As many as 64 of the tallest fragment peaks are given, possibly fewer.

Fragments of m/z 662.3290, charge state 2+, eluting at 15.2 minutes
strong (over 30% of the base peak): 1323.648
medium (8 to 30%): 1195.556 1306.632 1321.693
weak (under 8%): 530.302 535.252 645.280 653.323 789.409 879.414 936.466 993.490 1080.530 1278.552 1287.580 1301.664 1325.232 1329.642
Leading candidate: KDSGFQMNQLR
Confidence: 99%
Formula: C55H90N18O18S; Bonds covered: 6 of 10; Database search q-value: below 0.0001; Protein: Serotransferrin (TF, P02787); Position in protein: 122-132; Taxon: Homo sapiens
Fragment annotation:
530.302  y4
535.252  b5
653.323  precursor-H2O²⁺
789.409  y6
936.466  y7
993.490  y8
1080.530  y9
1195.556  y10
1323.648  precursor

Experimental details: Species of origin: Homo sapiens. The protease used was trypsin. Instrument for these spectra: maXis.